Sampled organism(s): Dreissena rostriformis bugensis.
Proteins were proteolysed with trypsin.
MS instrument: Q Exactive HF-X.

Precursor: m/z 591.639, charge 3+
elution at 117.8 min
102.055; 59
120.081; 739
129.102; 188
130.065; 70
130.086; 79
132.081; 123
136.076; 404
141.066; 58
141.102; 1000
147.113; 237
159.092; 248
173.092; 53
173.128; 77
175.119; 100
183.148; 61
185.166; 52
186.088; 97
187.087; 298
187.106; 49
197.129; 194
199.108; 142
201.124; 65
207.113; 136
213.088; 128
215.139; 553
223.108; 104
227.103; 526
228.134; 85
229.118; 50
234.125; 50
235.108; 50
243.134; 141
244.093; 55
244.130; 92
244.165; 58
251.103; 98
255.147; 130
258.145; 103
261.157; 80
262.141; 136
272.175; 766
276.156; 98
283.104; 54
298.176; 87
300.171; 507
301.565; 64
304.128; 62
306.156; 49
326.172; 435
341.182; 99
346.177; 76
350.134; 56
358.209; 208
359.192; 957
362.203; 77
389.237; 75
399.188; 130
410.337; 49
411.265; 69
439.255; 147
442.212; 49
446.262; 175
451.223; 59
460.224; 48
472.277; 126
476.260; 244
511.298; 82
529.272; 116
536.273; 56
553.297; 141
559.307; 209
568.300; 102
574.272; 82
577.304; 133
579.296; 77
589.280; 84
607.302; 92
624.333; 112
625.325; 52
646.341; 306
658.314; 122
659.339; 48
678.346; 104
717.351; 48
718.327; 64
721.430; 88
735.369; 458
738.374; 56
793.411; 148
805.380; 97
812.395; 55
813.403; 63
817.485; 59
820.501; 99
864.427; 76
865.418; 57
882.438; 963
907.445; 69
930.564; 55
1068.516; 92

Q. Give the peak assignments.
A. 147.113 = y1 +K | 262.141 = y2 +D | 359.192 = y3 +P | 472.277 = y4 +L | 559.307 = y5 +S | 646.341 = y6 +S | 793.411 = y7 +F | 907.445 = y8 +N | 243.134 = b2 +EL | 568.300 = b5 +PEV | 129.102 = y1-H2O | 130.086 = y1-NH3 | 244.130 = y2-H2O | 341.182 = y3-H2O | 451.223 = b4-H2O | 102.055 = a1 | 215.139 = a2 | 298.176 = SLP internal | 326.172 = PEV internal | 439.255 = LPEV internal | 553.297 = PEVIN internal | 624.333 = PEVINA internal | 120.081 = F immonium

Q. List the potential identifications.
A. ELPEVINANFSSLPDK (confident, 99%)
Probable co-eluting peptide: LWFGTMGLEK/2 at m/z 591.30, with 276.156 = y2 | 300.171 = b2 | 389.237 = y3 | 446.262 = y4 | 577.304 = y5 | 678.346 = y6 | 735.369 = y7 | 882.438 = y8 | 1068.516 = y9